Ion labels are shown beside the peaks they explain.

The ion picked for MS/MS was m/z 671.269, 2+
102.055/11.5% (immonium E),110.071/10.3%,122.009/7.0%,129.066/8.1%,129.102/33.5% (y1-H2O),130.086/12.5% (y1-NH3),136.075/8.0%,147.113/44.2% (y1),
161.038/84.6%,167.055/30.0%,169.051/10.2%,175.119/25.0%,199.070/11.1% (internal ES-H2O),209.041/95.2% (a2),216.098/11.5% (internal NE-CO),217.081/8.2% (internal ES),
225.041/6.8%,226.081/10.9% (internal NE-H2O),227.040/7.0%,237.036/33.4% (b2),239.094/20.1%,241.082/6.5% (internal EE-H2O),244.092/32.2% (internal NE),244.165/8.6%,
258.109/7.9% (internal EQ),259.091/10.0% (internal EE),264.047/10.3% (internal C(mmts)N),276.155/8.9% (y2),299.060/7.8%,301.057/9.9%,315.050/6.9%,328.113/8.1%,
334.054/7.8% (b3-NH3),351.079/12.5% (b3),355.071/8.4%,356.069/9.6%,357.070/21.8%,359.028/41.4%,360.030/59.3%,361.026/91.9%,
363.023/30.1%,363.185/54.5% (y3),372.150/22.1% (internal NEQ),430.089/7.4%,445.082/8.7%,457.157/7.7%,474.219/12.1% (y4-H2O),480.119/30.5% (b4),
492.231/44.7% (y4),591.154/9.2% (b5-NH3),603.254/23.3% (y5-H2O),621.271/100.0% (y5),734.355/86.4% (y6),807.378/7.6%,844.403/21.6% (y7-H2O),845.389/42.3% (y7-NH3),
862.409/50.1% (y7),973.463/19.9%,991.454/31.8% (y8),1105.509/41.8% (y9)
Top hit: SC(mmts)NEQIEESEK
Probability: 99%
Formula: C51H84N14O24S2; Explained intensity: 62%; Backbone bonds with an ion: 9 of 10; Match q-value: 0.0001; Protein match: Protein SCAF11 (SCAF11, Q99590); Protein positions: 449-459; Organism: Homo sapiens; Neutral mass: 1340.523 Da; Residues whose order the peaks leave open: S1-C2

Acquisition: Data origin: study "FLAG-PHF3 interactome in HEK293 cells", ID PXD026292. Sample from Homo sapiens. The study identifies PHF3 as a reader of the phosphorylated RNA polymerase II C-terminal domain and a regulator of transcription and mRNA stability. This dataset maps the PHF3 interactome: FLAG-tagged PHF3 was transiently expressed in HEK293T cells and immunoprecipitated with anti-FLAG beads, with empty-vector immunoprecipitations as controls, across several independent experiments. Peptides were generated by digestion with trypsin. Tandem mass spectra were obtained on Q Exactive by means of HCD fragmentation.